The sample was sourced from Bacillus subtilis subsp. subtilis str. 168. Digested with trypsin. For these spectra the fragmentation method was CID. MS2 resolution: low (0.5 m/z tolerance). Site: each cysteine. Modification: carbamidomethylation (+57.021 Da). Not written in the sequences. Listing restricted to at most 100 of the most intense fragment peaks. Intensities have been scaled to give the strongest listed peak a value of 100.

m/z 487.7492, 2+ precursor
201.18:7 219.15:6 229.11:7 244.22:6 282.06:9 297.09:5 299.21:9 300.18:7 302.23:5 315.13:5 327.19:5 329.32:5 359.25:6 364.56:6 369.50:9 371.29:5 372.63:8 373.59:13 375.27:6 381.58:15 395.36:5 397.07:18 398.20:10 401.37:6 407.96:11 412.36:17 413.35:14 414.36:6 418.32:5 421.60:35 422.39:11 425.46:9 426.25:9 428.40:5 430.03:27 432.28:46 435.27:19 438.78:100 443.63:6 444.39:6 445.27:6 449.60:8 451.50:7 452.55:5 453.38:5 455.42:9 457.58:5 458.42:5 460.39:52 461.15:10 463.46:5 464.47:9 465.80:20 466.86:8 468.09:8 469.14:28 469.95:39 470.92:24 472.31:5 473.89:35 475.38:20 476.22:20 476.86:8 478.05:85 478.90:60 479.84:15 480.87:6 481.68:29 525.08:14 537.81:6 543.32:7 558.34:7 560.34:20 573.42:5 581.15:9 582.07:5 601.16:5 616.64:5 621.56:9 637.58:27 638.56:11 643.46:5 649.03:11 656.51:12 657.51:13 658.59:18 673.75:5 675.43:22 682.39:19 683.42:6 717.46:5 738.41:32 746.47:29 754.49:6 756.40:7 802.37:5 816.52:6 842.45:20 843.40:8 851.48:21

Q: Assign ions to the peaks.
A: 219.15 is y_2 | 375.27 is y_3 | 432.28 is y_4 | 560.34 is y_5 | 675.43 is y_6 | 746.47 is y_7 | 229.11 is b_2 | 756.40 is b_7 | 282.06 is b_3-H2O | 738.41 is b_7-H2O | 851.48 is b_8-H2O

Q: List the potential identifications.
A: EVADQGRIS
Estimated probability: 99%
Runners-up: n/a

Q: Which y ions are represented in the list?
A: y2, y3, y4, y5, y6 and y7.